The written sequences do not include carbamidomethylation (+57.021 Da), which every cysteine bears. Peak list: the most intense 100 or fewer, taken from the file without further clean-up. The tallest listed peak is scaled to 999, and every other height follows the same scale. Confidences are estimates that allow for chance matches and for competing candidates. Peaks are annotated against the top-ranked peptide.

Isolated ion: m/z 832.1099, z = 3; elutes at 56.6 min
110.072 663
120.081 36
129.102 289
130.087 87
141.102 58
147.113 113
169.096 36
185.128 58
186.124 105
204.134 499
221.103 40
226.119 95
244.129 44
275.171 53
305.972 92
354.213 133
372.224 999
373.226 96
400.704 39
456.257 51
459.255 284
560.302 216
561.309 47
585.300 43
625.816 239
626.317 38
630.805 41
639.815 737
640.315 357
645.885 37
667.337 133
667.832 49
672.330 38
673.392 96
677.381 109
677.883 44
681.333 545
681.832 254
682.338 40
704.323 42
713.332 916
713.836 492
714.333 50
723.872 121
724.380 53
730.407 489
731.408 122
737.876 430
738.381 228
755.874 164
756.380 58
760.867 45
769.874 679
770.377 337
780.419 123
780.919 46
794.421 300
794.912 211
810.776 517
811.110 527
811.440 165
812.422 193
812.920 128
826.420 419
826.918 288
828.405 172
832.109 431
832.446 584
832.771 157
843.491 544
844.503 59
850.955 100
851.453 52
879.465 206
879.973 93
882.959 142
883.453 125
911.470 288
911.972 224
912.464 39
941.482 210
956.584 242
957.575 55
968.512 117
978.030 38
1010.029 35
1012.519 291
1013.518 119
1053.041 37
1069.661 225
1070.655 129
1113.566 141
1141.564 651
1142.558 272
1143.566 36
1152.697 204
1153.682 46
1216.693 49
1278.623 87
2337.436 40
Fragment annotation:
y1 +K	147.113
y2 +G	204.134
y3 +A	275.171
y4 +P	372.224
y5 +S	459.255
y6 +T	560.302
y7 +I	673.392
y8 +G	730.407
y9 +L	843.491
y10 +I	956.584
y11 +L	1069.661
y12 +M(+15.99)	1216.693
y13^2 +H	677.381
b2 +LA	185.128
b4 +RD	456.257
b5 +E	585.300
b7 +GW	828.405
b8 +L	941.482
b9 +A	1012.519
b10 +E	1141.564
b11 +H	1278.623
b11^2	639.815
b12^2 +M(+15.99)	713.332
b13^2 +L	769.874
b14^2 +I	826.420
b15^2 +L	882.959
b16^2 +G	911.470
y1-H2O	129.102
y1-NH3	130.087
y2-H2O	186.124
y4-H2O	354.213
y12-CH4SO	1152.697
b11-H2O^2	630.805
b12-H2O^2	704.323
b13-H2O^2	760.867
b19-H2O^2	1053.041
a10	1113.566
prec-CH4SO^3	810.776
prec^3	832.109
internal PA-CO	141.102
internal PA	169.096
internal PAG	226.119
immonium H	110.072
y4 isotope	373.226
y6 isotope	561.309
b11^2 isotope	640.315
y13^2 isotope	677.883
b12^2 isotope	713.836
b12^2 2nd isotope	714.333
y8 isotope	731.408
b13^2 isotope	770.377
prec-CH4SO^3 isotope	811.110
prec-CH4SO^3 2nd isotope	811.440
b14^2 isotope	826.918
prec^3 isotope	832.446
b15^2 isotope	883.453
b16^2 isotope	911.972
b9 isotope	1013.518
b10 isotope	1142.558
b10 2nd isotope	1143.566
What it could be:
#1 LARDEGWLAEHM(+15.99)LILGITSPAGK (prob. 99%)
PTMs: oxidation on M12
Elemental formula: C111H180N30O33S
Calculated monoisotopic mass: 2493.3050 Da
Bonds covered: 19 of 22
Measured neutral mass: 2493.308 Da

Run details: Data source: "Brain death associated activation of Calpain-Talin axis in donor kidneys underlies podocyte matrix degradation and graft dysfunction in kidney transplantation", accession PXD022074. Sample organism: Homo sapiens. Sample conditions: run type: fraction series; material: kidney cortex biopsy, pooled; fraction: gel slice 11. The peptides result from digestion with trypsin. The peptides were measured on Q Exactive HF.